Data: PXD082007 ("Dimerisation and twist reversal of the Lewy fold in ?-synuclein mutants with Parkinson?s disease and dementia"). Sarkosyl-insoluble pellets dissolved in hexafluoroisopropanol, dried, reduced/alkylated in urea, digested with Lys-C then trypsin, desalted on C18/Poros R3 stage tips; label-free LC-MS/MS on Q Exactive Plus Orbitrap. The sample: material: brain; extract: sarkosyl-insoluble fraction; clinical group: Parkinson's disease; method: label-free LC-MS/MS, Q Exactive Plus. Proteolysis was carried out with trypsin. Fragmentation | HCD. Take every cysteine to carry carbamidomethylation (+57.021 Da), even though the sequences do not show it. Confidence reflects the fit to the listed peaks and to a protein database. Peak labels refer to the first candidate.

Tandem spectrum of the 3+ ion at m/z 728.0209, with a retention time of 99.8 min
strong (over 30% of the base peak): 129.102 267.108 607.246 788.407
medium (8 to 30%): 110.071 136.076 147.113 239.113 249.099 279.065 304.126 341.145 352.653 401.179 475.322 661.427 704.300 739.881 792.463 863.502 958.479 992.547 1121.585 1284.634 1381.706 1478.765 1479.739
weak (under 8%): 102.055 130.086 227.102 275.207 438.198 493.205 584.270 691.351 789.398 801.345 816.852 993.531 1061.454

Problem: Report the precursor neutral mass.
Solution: 2181.041 Da [(m/z − 1.00728) × 3].

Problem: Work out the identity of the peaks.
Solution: y1 +K 147.113; y2 +K 275.207; y4 +SL 475.322; y6 +SV 661.427; y7 +M 792.463; y8 +A 863.502; y9 +E 992.547; y10 +E 1121.585; y11 +Y 1284.634; y12 +P 1381.706; y12²⁺ 691.351; y13 +P 1478.765; y13²⁺ 739.881; y14²⁺ +P 788.407; y17²⁺ +PEN 958.479; b2 +HE 267.108; b4 +PE 493.205; b5 +N 607.246; b5²⁺ 304.126; b6 +P 704.300; b6²⁺ 352.653; b7 +P 801.345; b7²⁺ 401.179; y1-H2O 129.102; y1-NH3 130.086; b2-H2O 249.099; a2 239.113; int(EP) 227.102; int(PEN) 341.145; int(PENP) 438.198; int(PPPYE) 584.270; imm(E) 102.055; imm(H) 110.071; imm(Y) 136.076

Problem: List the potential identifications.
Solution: HEPENPPPYEEAMSVSLKK, 99%

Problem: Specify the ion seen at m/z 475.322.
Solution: Peak m/z 475.322 -> y4: the last 4 residues (SLKK), charge 1+.

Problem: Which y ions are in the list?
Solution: y1, y2, y4, y6, y7, y8, y9, y10, y11, y12, y13, y14 and y17.

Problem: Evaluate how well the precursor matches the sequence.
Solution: Against the calculated m/z of 728.0210, the error is -0.2 ppm.

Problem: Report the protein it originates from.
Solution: Reticulon-4 (RTN4, Q9NQC3), residues 651 to 669.